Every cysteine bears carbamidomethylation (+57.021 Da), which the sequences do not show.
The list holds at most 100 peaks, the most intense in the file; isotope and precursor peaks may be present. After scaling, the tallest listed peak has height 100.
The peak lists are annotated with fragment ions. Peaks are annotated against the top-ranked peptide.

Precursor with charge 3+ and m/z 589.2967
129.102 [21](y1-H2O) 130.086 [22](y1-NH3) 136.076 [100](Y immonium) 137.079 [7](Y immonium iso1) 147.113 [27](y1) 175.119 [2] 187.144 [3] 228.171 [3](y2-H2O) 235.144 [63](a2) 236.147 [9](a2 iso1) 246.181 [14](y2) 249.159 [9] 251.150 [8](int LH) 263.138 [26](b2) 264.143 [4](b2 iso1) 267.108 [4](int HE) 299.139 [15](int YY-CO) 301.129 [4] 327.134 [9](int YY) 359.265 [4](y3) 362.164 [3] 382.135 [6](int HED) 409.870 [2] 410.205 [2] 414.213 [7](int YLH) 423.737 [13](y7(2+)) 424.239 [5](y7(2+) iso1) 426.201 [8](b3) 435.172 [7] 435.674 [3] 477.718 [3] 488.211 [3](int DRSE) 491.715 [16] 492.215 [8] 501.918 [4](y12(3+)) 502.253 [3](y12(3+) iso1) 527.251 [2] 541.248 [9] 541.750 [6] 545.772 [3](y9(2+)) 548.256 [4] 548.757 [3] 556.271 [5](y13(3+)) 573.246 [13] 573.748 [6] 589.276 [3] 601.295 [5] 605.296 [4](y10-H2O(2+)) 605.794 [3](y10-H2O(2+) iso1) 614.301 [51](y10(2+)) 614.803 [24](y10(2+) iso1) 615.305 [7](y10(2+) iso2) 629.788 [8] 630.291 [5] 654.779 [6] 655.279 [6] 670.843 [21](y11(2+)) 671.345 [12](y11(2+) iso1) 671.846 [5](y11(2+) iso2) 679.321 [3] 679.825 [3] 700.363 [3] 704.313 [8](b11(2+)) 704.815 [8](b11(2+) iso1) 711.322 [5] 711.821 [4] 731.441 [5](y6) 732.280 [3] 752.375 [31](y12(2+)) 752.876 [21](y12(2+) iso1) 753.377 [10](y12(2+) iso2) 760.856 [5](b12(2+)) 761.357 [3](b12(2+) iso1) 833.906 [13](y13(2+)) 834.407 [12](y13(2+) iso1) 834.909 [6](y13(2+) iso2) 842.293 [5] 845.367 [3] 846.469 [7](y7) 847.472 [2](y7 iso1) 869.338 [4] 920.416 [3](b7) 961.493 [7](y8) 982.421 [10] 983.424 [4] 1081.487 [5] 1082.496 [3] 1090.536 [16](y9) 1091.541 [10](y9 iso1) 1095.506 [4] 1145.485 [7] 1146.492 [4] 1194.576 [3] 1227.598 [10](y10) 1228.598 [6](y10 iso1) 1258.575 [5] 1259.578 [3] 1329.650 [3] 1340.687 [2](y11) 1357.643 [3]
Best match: VYYLHEDDRSEIVK
Match confidence: 99%
Elemental formula: C79H120N20O26
Calculated monoisotopic mass: 1764.8683 Da
Share of listed intensity explained: 76%
Bond coverage: 11 of 13
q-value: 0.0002
Protein match: Coenzyme F420H(2) oxidase (fpaA, O27404)
Residues: 290-303
Species: Methanothermobacter thermautotrophicus
Observed mass: 1764.868 Da

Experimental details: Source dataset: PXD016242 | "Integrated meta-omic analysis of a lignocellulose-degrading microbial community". Sample conditions: organism: SEM1b microbial consortium (Ruminiclostridium thermocellum, Coprothermobacter proteolyticus, Methanothermobacter thermautotrophicus and others); material: cells from culture; medium: spruce cellulose medium; time: 13 h. enzyme=trypsin. Data were collected with HCD fragmentation on Q Exactive.